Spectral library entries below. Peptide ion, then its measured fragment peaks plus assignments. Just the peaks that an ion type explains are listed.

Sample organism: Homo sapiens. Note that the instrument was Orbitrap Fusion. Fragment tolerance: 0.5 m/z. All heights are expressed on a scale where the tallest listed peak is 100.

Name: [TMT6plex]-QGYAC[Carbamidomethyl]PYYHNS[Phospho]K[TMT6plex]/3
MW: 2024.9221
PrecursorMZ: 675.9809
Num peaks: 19
348.76 36 y4-H3PO4²⁺
376.16 21 y1
397.79 41 y4²⁺
415.16 13 b2
543.34 7 y2
559.34 64 y3-H3PO4
578.25 28 b3
579.11 11 b3 isotope
609.42 7 y7²⁺
643.72 100 precursor-H3PO4³⁺
649.40 67 b4
650.30 27 b4 isotope
657.26 11 y3
696.29 22 y4-H3PO4
794.32 12 y4
809.32 69 b5
859.47 11 y5-H3PO4
1069.35 29 b7
1232.41 12 b8
P(correct): 99%